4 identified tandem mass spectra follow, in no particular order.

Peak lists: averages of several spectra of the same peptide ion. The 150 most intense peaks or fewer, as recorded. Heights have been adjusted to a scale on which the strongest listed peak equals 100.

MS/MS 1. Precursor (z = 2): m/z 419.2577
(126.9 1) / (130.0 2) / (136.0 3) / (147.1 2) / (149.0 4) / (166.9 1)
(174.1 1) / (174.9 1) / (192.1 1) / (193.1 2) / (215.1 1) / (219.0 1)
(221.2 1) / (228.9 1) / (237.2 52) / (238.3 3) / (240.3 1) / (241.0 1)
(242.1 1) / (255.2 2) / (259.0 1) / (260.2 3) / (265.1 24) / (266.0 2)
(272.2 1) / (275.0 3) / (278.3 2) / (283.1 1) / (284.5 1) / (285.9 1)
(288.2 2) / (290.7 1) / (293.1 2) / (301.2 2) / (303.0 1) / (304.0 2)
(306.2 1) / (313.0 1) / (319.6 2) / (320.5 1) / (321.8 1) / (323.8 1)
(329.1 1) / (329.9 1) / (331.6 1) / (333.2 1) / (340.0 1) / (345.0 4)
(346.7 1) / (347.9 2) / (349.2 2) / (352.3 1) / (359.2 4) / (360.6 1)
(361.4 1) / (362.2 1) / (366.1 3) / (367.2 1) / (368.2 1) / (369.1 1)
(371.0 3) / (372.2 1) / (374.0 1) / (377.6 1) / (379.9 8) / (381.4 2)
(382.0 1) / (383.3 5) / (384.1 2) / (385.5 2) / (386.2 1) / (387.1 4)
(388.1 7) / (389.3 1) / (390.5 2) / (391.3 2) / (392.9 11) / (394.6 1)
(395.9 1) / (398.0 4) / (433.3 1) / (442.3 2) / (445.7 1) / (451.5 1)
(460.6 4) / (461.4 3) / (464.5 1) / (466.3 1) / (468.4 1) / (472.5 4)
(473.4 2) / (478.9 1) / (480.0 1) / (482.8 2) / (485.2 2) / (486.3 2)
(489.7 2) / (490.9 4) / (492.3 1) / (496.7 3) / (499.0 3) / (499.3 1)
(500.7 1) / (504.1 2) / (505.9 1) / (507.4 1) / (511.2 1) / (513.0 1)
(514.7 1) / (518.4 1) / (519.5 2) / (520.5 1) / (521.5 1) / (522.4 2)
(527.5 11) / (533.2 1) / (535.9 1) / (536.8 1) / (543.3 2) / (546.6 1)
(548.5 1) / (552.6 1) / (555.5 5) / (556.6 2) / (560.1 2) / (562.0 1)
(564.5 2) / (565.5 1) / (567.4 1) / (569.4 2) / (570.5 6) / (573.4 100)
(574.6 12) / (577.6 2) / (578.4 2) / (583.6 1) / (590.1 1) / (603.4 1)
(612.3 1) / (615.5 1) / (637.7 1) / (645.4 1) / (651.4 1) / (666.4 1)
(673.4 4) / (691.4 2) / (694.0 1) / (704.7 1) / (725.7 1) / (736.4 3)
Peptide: TYTIVIK
Estimated confidence: 99%
Close rivals: none in contention
Modified residues: none | Elemental formula: C40H68N8O11 | Taxon: Schizosaccharomyces pombe
Fragment ions: [(573.4, "y5"), (265.1, "b2"), (574.6, "y5 isotope"), (673.4, "b6-H2O"), (359.2, "y3"), (366.1, "b3"), (736.4, "y6"), (136.0, "Y immonium"), (260.2, "y2"), (367.2, "b3 isotope")]

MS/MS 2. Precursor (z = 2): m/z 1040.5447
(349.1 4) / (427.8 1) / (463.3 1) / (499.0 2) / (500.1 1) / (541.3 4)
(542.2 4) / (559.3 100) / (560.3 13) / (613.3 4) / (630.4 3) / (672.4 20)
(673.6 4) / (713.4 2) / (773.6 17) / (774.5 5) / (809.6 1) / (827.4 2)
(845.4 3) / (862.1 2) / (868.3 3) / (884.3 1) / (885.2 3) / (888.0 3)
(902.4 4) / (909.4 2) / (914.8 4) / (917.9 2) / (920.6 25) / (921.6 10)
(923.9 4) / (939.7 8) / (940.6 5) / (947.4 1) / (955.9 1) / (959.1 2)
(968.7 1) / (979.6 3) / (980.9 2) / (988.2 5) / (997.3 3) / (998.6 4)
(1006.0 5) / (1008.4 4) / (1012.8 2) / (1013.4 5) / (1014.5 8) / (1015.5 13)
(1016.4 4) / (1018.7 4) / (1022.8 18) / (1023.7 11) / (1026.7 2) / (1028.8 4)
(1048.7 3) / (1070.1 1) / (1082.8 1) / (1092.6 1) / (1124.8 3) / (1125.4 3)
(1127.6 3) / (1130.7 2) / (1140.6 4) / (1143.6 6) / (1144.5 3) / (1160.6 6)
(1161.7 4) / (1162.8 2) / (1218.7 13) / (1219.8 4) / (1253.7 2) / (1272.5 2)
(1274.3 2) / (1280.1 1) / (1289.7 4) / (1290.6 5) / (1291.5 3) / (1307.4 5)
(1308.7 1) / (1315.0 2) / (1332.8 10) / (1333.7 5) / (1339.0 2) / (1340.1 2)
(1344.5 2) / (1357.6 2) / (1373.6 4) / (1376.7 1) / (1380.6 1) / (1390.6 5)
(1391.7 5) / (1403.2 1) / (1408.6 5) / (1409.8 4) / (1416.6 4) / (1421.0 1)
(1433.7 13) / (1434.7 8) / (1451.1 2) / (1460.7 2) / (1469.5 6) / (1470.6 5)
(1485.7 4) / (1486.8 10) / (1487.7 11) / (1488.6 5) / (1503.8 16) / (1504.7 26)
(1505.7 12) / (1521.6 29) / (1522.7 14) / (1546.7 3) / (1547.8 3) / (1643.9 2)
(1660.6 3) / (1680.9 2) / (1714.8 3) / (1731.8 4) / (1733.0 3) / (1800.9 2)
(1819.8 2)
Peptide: YAANNLTNGLQFTLPLSSR
Estimated confidence: 99%
Close rivals: none in contention
Modified residues: none | Elemental formula: C92H146N26O29 | Taxon: Schizosaccharomyces pombe
Fragment ions: [(559.3, "y5"), (1521.6, "b14"), (1504.7, "b14-NH3"), (920.6, "y8"), (672.4, "y6"), (773.6, "y7"), (1503.8, "b14-H2O"), (1522.7, "b14 isotope"), (1015.5, "b10-NH3"), (1218.7, "y11"), (560.3, "y5 isotope"), (1433.7, "y13"), (1505.7, "b14-NH3 isotope"), (1332.8, "y12"), (921.6, "y8 isotope"), (1014.5, "b10-H2O"), (1434.7, "y13 isotope"), (1160.6, "b11"), (1390.6, "b13-H2O"), (1333.7, "y12 isotope"), (1290.6, "b12-NH3"), (774.5, "y7 isotope"), (1408.6, "b13"), (1016.4, "b10-NH3 isotope"), (1219.8, "y11 isotope"), (673.6, "y6 isotope"), (541.3, "y5-H2O"), (1289.7, "b12-H2O"), (349.1, "y3"), (1731.8, "b16"), (888.0, "y16++"), (1714.8, "b16-NH3"), (1291.5, "b12-NH3 isotope"), (630.4, "b6-NH3"), (1048.7, "y9"), (845.4, "b8-NH3"), (1733.0, "b16 isotope")]

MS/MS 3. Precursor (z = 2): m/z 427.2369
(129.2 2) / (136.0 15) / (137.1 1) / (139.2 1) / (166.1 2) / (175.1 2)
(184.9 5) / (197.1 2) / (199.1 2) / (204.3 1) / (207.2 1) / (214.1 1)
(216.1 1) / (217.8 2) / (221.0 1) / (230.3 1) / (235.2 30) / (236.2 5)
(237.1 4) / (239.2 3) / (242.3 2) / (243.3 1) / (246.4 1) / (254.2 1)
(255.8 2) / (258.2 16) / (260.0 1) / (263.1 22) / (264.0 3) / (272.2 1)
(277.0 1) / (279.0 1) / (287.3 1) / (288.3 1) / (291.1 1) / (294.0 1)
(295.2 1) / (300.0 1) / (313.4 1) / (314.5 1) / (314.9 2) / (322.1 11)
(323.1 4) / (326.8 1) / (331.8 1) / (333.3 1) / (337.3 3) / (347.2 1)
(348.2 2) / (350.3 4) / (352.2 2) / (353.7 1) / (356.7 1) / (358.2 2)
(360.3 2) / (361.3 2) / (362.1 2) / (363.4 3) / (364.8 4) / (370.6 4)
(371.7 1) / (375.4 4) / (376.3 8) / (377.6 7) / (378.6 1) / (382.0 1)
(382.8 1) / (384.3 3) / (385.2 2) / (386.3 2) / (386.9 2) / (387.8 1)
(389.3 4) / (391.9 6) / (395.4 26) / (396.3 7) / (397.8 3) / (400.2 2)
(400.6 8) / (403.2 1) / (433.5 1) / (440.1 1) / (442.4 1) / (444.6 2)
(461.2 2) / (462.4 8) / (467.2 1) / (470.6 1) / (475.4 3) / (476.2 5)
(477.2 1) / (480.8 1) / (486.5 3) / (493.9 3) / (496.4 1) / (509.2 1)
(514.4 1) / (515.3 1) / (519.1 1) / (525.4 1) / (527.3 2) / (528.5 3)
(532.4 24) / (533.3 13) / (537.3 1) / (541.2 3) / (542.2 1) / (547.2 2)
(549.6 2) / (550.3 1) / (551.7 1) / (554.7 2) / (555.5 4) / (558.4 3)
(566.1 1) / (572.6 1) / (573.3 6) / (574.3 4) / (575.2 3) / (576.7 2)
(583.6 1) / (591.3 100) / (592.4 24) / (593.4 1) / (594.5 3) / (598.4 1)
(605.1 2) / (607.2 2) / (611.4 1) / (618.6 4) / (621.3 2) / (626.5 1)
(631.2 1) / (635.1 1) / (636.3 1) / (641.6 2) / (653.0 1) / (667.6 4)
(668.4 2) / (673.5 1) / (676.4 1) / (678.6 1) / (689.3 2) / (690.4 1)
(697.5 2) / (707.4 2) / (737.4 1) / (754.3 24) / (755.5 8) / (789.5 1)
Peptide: VYETTLK
Estimated confidence: 99%
Close rivals: none in contention
Modified residues: none | Elemental formula: C39H64N8O13 | Taxon: Schizosaccharomyces pombe
Fragment ions: [(591.3, "y5"), (235.2, "a2"), (754.3, "y6"), (592.4, "y5 isotope"), (263.1, "b2"), (136.0, "Y immonium"), (462.4, "y4"), (573.3, "y5-H2O"), (689.3, "b6-H2O"), (690.4, "b6-H2O isotope")]

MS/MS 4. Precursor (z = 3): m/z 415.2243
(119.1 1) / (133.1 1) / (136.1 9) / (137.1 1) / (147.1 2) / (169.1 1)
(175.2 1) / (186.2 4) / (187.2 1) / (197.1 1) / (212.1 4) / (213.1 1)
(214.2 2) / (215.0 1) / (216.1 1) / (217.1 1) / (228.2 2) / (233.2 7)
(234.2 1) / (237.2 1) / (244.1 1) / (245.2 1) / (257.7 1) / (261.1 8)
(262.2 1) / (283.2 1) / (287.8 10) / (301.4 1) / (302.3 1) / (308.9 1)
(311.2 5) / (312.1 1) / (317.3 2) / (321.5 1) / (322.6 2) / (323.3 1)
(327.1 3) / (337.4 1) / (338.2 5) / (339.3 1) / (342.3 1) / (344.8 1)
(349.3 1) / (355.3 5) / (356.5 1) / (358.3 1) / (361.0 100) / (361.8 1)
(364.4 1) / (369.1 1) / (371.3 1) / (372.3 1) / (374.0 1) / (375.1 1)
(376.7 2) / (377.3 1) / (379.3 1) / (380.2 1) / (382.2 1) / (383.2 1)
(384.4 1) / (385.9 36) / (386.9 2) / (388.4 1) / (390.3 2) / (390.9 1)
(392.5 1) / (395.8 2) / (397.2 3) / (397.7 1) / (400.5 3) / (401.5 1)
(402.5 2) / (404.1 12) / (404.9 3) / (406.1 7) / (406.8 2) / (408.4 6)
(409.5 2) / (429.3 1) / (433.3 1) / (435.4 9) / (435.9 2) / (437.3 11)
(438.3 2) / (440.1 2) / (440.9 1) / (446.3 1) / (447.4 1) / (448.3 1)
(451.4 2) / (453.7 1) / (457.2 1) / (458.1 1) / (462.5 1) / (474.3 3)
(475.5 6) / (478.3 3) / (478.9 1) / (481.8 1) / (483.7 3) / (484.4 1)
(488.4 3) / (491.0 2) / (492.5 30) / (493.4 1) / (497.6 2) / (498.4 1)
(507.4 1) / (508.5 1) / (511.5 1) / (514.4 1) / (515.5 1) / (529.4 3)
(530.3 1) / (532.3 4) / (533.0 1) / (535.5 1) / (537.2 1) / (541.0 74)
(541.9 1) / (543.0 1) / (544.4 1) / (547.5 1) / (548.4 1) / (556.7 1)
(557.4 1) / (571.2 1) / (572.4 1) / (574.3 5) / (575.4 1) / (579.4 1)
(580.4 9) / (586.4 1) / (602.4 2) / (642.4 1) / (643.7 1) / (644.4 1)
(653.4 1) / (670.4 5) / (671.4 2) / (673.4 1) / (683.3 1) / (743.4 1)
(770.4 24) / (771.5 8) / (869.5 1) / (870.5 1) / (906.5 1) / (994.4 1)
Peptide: YPNVPVHVYR
Estimated confidence: 99%
Close rivals: none in contention
Modified residues: none | Elemental formula: C59H86N16O14 | Taxon: Schizosaccharomyces pombe
Fragment ions: [(361.0, "y9+++"), (541.0, "y9++"), (385.9, "y6++"), (492.5, "y8++"), (770.4, "y6"), (404.1, "b7++"), (437.3, "y3"), (287.8, "y4++"), (136.1, "Y immonium"), (435.4, "y7++"), (771.5, "y6 isotope"), (261.1, "b2"), (233.2, "a2"), (574.3, "y4"), (338.2, "y2"), (670.4, "b6"), (474.3, "b4"), (438.3, "y3 isotope"), (671.4, "b6 isotope"), (575.4, "y4 isotope")]

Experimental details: The sample originates from Schizosaccharomyces pombe. The data were collected using CID fragmentation. Fragment m/z values are accurate only to about 0.5.